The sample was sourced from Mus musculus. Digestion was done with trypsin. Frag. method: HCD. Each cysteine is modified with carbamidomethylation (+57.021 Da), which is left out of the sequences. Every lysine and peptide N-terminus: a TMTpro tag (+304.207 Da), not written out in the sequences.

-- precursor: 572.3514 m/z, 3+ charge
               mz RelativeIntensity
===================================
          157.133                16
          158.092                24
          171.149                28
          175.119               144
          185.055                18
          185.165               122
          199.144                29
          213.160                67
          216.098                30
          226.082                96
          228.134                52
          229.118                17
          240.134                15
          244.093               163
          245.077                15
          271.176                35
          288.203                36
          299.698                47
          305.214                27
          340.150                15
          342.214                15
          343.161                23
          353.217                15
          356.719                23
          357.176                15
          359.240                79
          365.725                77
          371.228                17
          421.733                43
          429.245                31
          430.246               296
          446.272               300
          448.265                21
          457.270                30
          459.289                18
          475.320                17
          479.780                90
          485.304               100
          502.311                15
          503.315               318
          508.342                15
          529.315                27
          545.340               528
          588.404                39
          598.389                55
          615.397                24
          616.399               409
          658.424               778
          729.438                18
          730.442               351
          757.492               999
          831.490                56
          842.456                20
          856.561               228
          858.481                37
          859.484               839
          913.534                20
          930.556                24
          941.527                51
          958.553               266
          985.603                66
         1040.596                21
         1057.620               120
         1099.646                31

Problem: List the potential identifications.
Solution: PTLNEVVIVSAIR - firm, 99%

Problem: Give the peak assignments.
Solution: 175.119 [y1], 288.203 [y2], 359.240 [y3], 446.272 [y4], 545.340 [y5], 658.424 [y6], 757.492 [y7], 856.561 [y8], 985.603 [y9], 1099.646 [y10], 503.315 [b2], 616.399 [b3], 730.442 [b4], 859.484 [b5], 958.553 [b6], 1057.620 [b7], 158.092 [y1-NH3], 271.176 [y2-NH3], 342.214 [y3-NH3], 429.245 [y4-NH3], 485.304 [b2-H2O], 598.389 [b3-H2O], 842.456 [b5-NH3], 941.527 [b6-NH3], 1040.596 [b7-NH3], 475.320 [a2], 588.404 [a3], 831.490 [a5], 930.556 [a6], 171.149 [int. VV-CO], 185.165 [int. VI-CO], 199.144 [int. VV], 213.160 [int. VI], 216.098 [int. NE-CO], 226.082 [int. NE-H2O], 228.134 [int. LN], 229.118 [int. EV], 244.093 [int. NE], 343.161 [int. NEV], 357.176 [int. LNE], 371.228 [int. IVSA], 305.214 [tag ion]

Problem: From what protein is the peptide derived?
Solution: Acetyl-CoA acetyltransferase, mitochondrial (Acat1, Q8QZT1), residues 34 to 46.

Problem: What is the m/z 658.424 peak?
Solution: The m/z 658.424 peak is y6, meaning the last 6 residues (IVSAIR), charge 1+.

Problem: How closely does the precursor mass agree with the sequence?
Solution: A theoretical m/z of 572.3511 puts the error at +0.6 ppm.